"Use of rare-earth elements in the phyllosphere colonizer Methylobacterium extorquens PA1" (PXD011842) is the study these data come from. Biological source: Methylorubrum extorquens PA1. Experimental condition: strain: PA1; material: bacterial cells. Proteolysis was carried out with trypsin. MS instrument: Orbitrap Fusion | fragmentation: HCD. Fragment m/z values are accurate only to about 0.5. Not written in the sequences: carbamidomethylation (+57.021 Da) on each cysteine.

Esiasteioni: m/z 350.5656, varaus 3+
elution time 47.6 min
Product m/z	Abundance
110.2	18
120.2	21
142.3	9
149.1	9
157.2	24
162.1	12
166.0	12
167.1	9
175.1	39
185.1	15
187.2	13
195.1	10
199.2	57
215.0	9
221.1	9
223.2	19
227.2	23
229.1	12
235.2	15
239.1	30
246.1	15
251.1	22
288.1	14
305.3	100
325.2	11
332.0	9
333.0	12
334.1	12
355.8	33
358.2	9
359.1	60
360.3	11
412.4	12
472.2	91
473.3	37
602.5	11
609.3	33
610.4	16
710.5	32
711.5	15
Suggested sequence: ILLTHIIAR
Conf.: 0.99
Formula: C49H88N14O11; Monoisotopic mass: 1048.6757 Da; Error: -0.7 ppm; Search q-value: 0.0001; Protein match: Protein-glutamate methylesterase/protein-glutamine glutaminase (cheB, A0AAX3WBL9); Organism: Methylorubrum extorquens; Measured neutral mass: 1048.675 Da; Residues whose order the peaks leave open: none
Peak identities:
y1: 175.1
a2: 199.2
b2: 227.2
y2-NH3: 229.1
y2: 246.1
y5++: 305.3
y6++: 355.8
y3: 359.1
y3 isotope: 360.3
y7++: 412.4
y4: 472.2
y4 isotope: 473.3
y5: 609.3
y5 isotope: 610.4
y6: 710.5
y6 isotope: 711.5